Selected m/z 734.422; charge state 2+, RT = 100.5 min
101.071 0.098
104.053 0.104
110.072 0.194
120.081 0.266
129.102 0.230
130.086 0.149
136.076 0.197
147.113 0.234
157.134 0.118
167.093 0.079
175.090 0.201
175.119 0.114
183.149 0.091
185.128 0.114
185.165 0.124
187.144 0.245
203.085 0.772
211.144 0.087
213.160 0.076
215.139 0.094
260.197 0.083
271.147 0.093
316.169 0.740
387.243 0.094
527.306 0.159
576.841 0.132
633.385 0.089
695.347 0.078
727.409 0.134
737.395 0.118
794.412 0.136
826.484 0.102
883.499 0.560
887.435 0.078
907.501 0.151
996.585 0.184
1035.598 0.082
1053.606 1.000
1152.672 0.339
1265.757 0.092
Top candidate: MALVGLGVSH[Carbamidomethyl]SVLK
Estimated probability: 0.70
Other possibilities: nothing close
Precursor neutral mass: 1466.829 Da
Labelled peaks: y10 at 1053.606, b2 at 203.085, b3 at 316.169, y8 at 883.499, y11 at 1152.672, y1 at 147.113, y1-H2O at 129.102, a2 at 175.090, immonium H at 110.072, y9 at 996.585, y10(2+) at 527.306, y1-NH3 at 130.086, y6 at 727.409, y11(2+) at 576.841, int(LV-CO) at 185.165, int(AL-CO) at 157.134, int(AL) at 185.128, immonium M at 104.053, y7 at 826.484, y12 at 1265.757, y12(2+) at 633.385, y2 at 260.197, y10-H2O at 1035.598, int(LV) at 213.160

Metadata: This sample is of Mus musculus origin. Sample conditions: genotype: wild type. Digestion of the proteins employed trypsin. The instrument was Q Exactive Plus, and the fragmentation method was HCD.